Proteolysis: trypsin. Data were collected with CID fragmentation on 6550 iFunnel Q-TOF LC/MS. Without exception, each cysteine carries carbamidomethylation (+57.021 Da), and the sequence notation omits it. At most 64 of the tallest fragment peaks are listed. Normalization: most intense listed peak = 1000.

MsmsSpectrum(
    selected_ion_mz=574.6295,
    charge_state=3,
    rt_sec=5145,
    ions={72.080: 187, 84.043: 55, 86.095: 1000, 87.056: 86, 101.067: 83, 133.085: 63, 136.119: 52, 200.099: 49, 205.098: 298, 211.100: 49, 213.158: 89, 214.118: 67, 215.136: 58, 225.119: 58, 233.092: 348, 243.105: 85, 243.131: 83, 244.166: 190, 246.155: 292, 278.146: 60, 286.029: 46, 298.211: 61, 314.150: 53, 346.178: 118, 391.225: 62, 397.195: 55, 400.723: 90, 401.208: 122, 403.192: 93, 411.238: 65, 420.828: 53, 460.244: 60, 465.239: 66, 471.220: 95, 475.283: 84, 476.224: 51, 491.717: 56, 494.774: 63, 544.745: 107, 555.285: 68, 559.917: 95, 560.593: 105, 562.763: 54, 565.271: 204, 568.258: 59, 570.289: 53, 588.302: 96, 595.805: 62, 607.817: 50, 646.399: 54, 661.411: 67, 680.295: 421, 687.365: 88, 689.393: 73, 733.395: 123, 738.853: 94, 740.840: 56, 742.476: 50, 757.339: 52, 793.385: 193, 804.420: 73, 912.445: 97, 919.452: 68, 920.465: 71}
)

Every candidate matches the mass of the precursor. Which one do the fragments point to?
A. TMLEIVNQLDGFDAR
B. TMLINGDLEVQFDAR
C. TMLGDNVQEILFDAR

Option A. How many b and y ions does each candidate match? 9 for A, 3 for B and 3 for C.

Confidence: 90%
Annotated peaks:
72.080  Imm-V
84.043  Imm-E-H2O
86.095  Imm-L/I
205.098  a2
213.158  int(IV)
214.118  int(VN)
215.136  int(LE-CO)
233.092  b2
243.105  int(NQ)
243.131  int(LE)
246.155  y2
346.178  b3
397.195  y7^2
471.220  int(NQLD)
565.271  y5
570.289  b5-H2O
588.302  b5
680.295  y6
687.365  b6
793.385  y7
912.445  b8-NH3